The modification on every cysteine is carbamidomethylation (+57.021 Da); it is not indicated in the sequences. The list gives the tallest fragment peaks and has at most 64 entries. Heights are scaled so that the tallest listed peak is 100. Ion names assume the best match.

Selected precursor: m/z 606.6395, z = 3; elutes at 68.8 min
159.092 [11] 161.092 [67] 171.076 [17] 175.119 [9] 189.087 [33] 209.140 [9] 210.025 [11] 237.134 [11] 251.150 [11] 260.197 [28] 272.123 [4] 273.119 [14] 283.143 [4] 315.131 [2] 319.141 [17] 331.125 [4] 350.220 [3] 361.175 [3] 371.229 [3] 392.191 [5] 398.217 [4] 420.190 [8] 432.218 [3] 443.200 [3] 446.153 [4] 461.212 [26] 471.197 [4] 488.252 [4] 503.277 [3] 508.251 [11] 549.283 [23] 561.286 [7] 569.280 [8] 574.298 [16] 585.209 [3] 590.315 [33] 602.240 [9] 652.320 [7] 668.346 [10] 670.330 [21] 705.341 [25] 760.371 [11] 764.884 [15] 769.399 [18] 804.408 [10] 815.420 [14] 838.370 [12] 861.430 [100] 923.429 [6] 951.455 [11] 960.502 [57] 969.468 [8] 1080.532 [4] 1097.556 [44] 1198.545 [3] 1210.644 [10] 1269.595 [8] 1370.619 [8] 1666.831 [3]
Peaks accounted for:
y8: 861.430
a2: 161.092
y9: 960.502
y10: 1097.556
b2: 189.087
y5: 590.315
y2: 260.197
y6: 705.341
y10++: 549.283
b2-H2O: 171.076
internal GNF: 319.141
y14++: 764.884
y15++: 815.420
internal TGN: 273.119
internal HV: 237.134
internal LH: 251.150
y7: 804.408
y11: 1210.644
internal HV-CO: 209.140
internal TGNF: 420.190
b3-H2O: 272.123
internal FLH: 398.217
internal SNE: 331.125
internal DSNE: 446.153
y10-NH3: 1080.532
y4: 503.277
y3-H2O: 371.229
internal LHV: 350.220
Candidate peptides: {"TSTGNFLHVGVDSNELK": "99%"}
Elemental formula: C78H124N22O28 | Calculated monoisotopic mass: 1816.8955 Da | Share of listed intensity explained: 68% | Backbone bonds with an ion: 11 of 16 | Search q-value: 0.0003 | Residues the ladder does not order: T1-S2, G4-F6, N14-E15, L16-K17

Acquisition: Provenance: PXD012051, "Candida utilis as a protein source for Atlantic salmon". Biological source: Salmo salar. Recorded for this sample: material: blood plasma. The protein sample was treated with trypsin for digestion. Analysis was carried out on Q Exactive.